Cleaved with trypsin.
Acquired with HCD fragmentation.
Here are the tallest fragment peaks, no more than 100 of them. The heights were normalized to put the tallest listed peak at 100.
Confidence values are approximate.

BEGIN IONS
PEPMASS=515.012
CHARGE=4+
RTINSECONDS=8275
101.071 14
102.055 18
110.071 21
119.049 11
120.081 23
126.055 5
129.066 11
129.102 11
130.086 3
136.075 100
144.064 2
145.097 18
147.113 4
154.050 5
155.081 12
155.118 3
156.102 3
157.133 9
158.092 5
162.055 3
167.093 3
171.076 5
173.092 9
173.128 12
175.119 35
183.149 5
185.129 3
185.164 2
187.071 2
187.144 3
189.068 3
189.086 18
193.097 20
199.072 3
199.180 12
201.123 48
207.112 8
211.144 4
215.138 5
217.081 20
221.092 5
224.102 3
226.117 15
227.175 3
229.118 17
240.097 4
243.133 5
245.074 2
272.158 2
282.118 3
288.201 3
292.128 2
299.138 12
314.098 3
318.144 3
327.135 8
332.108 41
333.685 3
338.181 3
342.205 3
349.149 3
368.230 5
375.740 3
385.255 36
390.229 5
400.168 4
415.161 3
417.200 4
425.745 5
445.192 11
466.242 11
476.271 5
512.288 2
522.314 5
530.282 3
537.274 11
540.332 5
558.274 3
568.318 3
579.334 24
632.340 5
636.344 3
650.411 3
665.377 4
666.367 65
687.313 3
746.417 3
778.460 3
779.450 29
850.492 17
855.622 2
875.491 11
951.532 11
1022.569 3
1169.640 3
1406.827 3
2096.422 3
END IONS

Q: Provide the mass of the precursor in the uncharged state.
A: It comes to 2056.019 Da, via (m/z − 1.00728) × 4.

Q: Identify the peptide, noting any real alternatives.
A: SEDLLEQGYATALSGHPLR, probability 0.99

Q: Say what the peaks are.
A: immonium Q at 101.071, immonium E at 102.055, immonium H at 110.071, immonium Y at 136.075, int(AT-CO) at 145.097, int(AT-H2O) at 155.081, int(AL-CO) at 157.133, y1-NH3 at 158.092, int(AT) at 173.092, int(LS-CO) at 173.128, y1 at 175.119, int(PL-CO) at 183.149, int(AL) at 185.129, a2 at 189.086, int(GY-CO) at 193.097, b2-H2O at 199.072, int(LL-CO) at 199.180, int(LS) at 201.123, int(PL) at 211.144, int(LE-CO) at 215.138, b2 at 217.081, int(GY) at 221.092, int(LL) at 227.175, int(DL) at 229.118, int(LE) at 243.133, int(ED) at 245.074, int(ALS) at 272.158, int(SGH) at 282.118, y2 at 288.201, int(GYA) at 292.128, b3-H2O at 314.098, b3 at 332.108, y6 2+ at 333.685, int(QGY) at 349.149, y3-NH3 at 368.230, y3 at 385.255, y7 2+ at 390.229, a4 at 417.200, y8 2+ at 425.745, b4 at 445.192, y9 2+ at 476.271, y4 at 522.314, a5 at 530.282, b5 at 558.274, y5 at 579.334, y6 at 666.367, b6 at 687.313, y7 at 779.450, y8 at 850.492, y9 at 951.532, y10 at 1022.569